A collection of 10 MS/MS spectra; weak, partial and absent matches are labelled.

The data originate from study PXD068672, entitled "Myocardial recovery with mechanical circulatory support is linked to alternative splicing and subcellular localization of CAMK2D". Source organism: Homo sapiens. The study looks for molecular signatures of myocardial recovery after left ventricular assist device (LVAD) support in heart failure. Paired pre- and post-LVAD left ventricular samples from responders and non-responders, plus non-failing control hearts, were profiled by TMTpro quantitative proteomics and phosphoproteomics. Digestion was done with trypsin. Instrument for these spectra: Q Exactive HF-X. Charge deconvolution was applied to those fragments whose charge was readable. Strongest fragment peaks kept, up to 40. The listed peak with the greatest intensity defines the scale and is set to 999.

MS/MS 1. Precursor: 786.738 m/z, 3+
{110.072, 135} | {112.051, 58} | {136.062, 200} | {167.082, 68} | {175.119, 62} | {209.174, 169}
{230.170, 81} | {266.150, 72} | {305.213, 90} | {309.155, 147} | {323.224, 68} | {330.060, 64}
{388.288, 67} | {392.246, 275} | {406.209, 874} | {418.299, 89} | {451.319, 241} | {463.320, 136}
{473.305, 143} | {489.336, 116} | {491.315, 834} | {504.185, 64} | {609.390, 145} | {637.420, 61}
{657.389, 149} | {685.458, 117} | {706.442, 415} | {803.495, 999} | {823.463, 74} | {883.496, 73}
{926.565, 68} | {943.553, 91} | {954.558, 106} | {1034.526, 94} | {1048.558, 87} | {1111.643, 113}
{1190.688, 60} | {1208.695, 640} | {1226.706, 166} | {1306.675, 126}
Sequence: (+304.21)-SVPS(+79.97)PSLPPAGT(+79.97)PPGTK(+304.21), probability 0.95
Source protein: Nascent polypeptide-associated complex subunit alpha, muscle-specific form (NACA, E9PAV3) | Position in protein: 733-749 | Observed mass: 2357.192 Da
Peaks accounted for: 266.150 (int. PPA), 305.213 (tag ion), 392.246 (b1), 451.319 (y1), 463.320 (a2), 473.305 (b2-H2O), 491.315 (b2), 504.185 (int. PPAGT(+79.97)), 609.390 (y3), 657.389 (b4-H3PO4), 706.442 (y4), 803.495 (y5), 943.553 (y7-H3PO4), 954.558 (b7-H3PO4), 1034.526 (b7-H2O), 1111.643 (y9-H3PO4), 1208.695 (y10-H3PO4), 1306.675 (y10)

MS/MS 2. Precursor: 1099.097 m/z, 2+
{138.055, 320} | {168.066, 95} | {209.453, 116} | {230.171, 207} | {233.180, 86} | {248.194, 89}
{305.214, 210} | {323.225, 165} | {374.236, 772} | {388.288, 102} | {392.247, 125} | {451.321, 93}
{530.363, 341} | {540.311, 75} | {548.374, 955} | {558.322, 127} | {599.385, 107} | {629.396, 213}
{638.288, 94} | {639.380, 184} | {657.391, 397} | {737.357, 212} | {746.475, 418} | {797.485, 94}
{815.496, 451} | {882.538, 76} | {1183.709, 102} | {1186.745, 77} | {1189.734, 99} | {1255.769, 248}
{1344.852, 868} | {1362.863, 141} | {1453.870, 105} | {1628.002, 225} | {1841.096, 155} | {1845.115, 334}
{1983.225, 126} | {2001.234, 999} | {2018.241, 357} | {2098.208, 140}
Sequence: (+304.21)-S(+79.97)PSVPK(+304.21)S(+79.97)PTPK(+304.21), probability 0.95
Source protein: Alpha-parvin (PARVA, Q9NVD7) | Position in protein: 8-18 | Observed mass: 2196.179 Da
Peaks accounted for: 305.214 (tag ion), 451.321 (y1), 530.363 (y2-H2O), 548.374 (y2), 558.322 (b3-H3PO4), 638.288 (b3-H2O), 657.391 (b4-H3PO4), 737.357 (b4-H2O), 746.475 (y4), 815.496 (y5-H3PO4), 1186.745 (b6-H3PO4), 1344.852 (y7-H3PO4), 1628.002 (y10-H3PO4)

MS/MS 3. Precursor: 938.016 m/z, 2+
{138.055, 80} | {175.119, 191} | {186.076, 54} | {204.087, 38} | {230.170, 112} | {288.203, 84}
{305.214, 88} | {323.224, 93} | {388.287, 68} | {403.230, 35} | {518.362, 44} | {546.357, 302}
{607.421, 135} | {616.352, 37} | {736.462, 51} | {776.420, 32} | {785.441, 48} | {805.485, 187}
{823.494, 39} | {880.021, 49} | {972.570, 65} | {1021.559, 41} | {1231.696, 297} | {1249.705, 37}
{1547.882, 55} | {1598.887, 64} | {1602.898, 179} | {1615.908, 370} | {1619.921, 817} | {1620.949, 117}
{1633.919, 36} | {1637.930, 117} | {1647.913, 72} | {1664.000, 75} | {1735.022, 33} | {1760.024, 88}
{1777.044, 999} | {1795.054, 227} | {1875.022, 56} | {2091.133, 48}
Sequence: (+42.01)-AK(+304.21)PLTDS(+79.97)EK(+304.21)R, probability 0.95
Source protein: Glycogen phosphorylase, brain form (PYGB, P11216) | Position in protein: 2-11 | Observed mass: 1874.017 Da
Peaks accounted for: 175.119 (y1), 305.214 (tag ion), 518.362 (a2), 546.357 (b2), 607.421 (y2), 616.352 (y8-H3PO4^2), 736.462 (y3), 805.485 (y4-H3PO4), 972.570 (b6), 1021.559 (y6-H3PO4), 1231.696 (y8-H3PO4), 1664.000 (y9-H3PO4), 1875.022 (p)

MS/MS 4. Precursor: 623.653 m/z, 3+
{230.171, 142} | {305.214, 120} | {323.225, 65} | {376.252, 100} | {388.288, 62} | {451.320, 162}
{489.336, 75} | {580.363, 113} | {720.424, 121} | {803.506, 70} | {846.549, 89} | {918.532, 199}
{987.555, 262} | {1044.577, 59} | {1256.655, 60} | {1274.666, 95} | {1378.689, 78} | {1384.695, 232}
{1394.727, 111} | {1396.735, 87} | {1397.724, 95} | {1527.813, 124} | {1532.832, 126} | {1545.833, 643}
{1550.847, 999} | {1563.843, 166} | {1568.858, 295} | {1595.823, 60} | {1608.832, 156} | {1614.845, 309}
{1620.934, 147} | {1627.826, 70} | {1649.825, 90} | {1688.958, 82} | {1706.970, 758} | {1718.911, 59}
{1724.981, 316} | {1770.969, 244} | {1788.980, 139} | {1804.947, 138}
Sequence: (+304.21)-ALTGRDS(+79.97)GM(+15.99)EK(+304.21), probability 0.90
Source protein: Supervillin (SVIL, O95425) | Position in protein: 955-965 | Observed mass: 1867.937 Da
Peaks accounted for: 305.214 (tag ion), 376.252 (b1), 451.320 (y1), 489.336 (b2), 580.363 (y2), 720.424 (y4-CH4SO), 803.506 (b5), 918.532 (b6), 987.555 (b7-H3PO4), 1044.577 (b8-H3PO4)

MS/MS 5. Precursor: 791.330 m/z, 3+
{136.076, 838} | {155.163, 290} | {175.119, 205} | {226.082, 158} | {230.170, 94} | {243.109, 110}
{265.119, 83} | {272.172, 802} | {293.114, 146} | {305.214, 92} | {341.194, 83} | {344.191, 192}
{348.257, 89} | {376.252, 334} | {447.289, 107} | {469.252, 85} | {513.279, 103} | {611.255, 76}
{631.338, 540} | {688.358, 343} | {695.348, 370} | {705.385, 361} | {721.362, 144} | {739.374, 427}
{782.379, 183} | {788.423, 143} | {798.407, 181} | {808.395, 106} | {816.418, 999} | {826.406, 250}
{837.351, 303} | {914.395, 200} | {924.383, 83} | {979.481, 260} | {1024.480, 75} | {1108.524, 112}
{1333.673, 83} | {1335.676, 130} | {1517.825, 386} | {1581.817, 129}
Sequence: (+304.21)-AAS(+79.97)DGQYENQSPEATS(+79.97)PR, probability 0.98
Source protein: Tensin-1 (TNS1, Q9HBL0) | Position in protein: 1022-1039 | Observed mass: 2370.968 Da
Peaks accounted for: 136.076 (imm(Y)), 175.119 (y1), 243.109 (int. NQ), 265.119 (int. YE-CO), 272.172 (y2), 293.114 (int. YE), 305.214 (tag ion), 341.194 (y3-H3PO4), 348.257 (a1), 376.252 (b1), 447.289 (b2), 513.279 (y5-H3PO4), 611.255 (y5), 631.338 (b4-H3PO4), 688.358 (b5-H3PO4), 739.374 (y7-H3PO4), 816.418 (b6-H3PO4), 826.406 (y8-H3PO4), 837.351 (y7), 914.395 (b6), 924.383 (y8), 979.481 (b7-H3PO4), 1108.524 (b8-H3PO4)

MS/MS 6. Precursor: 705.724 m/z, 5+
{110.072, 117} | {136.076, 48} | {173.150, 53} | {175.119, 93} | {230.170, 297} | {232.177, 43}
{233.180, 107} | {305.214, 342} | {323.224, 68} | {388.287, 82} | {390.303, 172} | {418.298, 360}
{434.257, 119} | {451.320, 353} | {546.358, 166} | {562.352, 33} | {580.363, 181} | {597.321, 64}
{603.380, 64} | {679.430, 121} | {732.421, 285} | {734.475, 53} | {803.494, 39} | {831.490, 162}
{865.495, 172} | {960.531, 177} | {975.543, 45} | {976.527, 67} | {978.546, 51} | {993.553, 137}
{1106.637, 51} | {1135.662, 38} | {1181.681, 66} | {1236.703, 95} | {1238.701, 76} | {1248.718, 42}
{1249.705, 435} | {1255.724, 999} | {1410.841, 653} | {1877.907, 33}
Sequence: (+304.21)-EYVNS(+79.97)TSEESHDEDEIRPVQQQDLHR, probability 0.25 or (+304.21)-EY(+79.97)VNSTSEESHDEDEIRPVQQQDLHR, probability 0.10 or (+304.21)-EYVNSTSEES(+79.97)HDEDEIRPVQQQDLHR, probability 0.05 or (+304.21)-EYVNST(+79.97)SEESHDEDEIRPVQQQDLHR, probability 0.05
Localization is not certain.
Observed mass: 3523.584 Da
Peaks accounted for (best match): 110.072 (imm(H)), 136.076 (imm(Y)), 175.119 (y1), 305.214 (tag ion), 434.257 (b1), 597.321 (b2), 1877.907 (y15)

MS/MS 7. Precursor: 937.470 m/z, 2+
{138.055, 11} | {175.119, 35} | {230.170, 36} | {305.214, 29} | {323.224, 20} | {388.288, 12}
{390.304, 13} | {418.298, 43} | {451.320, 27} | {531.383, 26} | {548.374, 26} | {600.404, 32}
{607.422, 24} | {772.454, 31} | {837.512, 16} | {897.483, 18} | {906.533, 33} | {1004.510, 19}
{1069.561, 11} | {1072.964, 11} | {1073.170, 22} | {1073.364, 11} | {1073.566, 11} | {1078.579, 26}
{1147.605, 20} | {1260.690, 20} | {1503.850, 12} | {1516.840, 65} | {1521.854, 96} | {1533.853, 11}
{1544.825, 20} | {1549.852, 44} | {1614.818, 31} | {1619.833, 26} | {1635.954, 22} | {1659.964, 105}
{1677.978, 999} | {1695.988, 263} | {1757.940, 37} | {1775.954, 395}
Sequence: (+304.21)-LLS(+79.97)GDS(+79.97)TEK(+304.21)R, probability 0.90
Source protein: Microtubule-associated serine/threonine-protein kinase 2 (MAST2, Q6P0Q8) | Position in protein: 1030-1039 | Observed mass: 1872.925 Da
Peaks accounted for: 175.119 (y1), 305.214 (tag ion), 390.304 (a1), 418.298 (b1), 531.383 (b2), 600.404 (b3-H3PO4), 607.422 (y2), 772.454 (b5-H3PO4), 837.512 (y4), 906.533 (y5-H3PO4), 1004.510 (y5), 1078.579 (y7-H3PO4)

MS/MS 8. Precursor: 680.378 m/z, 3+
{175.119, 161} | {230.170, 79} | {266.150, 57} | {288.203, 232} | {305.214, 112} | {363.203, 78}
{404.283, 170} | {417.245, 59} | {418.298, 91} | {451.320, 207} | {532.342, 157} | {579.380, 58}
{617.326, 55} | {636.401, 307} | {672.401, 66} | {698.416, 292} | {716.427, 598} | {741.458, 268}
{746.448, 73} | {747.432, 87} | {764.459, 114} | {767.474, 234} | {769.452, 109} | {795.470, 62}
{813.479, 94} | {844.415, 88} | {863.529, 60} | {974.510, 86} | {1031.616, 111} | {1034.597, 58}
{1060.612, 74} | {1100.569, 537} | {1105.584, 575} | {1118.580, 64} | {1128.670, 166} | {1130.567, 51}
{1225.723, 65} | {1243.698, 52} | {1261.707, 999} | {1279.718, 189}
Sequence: (+304.21)-VQTT(+79.97)PPPAVQGQK(+304.21), probability 0.75 or (+304.21)-VQT(+79.97)TPPPAVQGQK(+304.21), probability 0.25
Localization is not certain.
Source protein: AP2-associated protein kinase 1 (AAK1, Q2M2I8) | Position in protein: 603-615 | Observed mass: 2038.112 Da
Peaks accounted for (best match): 266.150 (int. PPA), 305.214 (tag ion), 363.203 (int. PPPA), 404.283 (b1), 451.320 (y1), 532.342 (b2), 579.380 (y2), 636.401 (y3), 716.427 (b4-H3PO4), 746.448 (y4-H2O), 747.432 (y4-NH3), 764.459 (y4), 813.479 (b5-H3PO4), 863.529 (y5), 1031.616 (y7), 1128.670 (y8), 1225.723 (y9)

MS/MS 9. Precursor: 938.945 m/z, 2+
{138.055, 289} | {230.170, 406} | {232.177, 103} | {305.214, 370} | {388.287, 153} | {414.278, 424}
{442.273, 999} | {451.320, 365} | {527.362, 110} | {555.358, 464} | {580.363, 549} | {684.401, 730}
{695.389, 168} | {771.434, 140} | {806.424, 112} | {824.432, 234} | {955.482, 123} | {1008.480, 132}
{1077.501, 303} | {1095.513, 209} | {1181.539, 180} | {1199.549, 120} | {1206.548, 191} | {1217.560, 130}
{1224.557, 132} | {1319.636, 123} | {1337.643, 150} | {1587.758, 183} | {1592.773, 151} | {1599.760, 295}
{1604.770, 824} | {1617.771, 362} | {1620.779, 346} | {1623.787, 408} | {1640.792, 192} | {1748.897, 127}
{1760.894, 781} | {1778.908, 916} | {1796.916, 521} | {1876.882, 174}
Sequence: (+304.21)-HLESS(+79.97)DEDEK(+304.21), probability 0.98
Source protein: Utrophin (UTRN, P46939) | Position in protein: 1792-1801 | Observed mass: 1875.875 Da
Peaks accounted for: 305.214 (tag ion), 414.278 (a1), 442.273 (b1), 451.320 (y1), 527.362 (a2), 555.358 (b2), 580.363 (y2), 684.401 (b3), 695.389 (y3), 771.434 (b4), 806.424 (y4-H2O), 824.432 (y4), 955.482 (b6-H3PO4), 1008.480 (y6-H3PO4), 1095.513 (y7-H3PO4), 1199.549 (b8-H3PO4), 1224.557 (y8-H3PO4), 1337.643 (y9-H3PO4), 1876.882 (p)

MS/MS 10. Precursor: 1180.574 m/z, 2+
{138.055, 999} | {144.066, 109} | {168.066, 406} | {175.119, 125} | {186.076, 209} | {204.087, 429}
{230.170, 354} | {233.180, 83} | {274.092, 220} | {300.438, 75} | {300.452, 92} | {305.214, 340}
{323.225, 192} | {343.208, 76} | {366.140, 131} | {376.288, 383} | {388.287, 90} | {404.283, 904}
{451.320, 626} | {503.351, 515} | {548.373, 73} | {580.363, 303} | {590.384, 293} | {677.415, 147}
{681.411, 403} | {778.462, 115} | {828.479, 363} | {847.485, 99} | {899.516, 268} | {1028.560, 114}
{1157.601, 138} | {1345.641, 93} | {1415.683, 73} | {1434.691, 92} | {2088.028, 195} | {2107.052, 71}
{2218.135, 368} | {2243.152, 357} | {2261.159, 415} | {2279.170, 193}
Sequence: (+304.21)-VVSSTS(+79.97)EEEEAFTEK(+304.21), probability 0.95
Source protein: Oxidation resistance protein 1 (OXR1, Q8N573) | Position in protein: 199-213 | Observed mass: 2359.133 Da
Peaks accounted for: 305.214 (tag ion), 376.288 (a1), 404.283 (b1), 451.320 (y1), 503.351 (b2), 580.363 (y2), 590.384 (b3), 677.415 (b4), 681.411 (y3), 778.462 (b5), 828.479 (y4), 847.485 (b6-H3PO4), 899.516 (y5), 1028.560 (y6), 1157.601 (y7), 1415.683 (y9), 1434.691 (b11-H3PO4)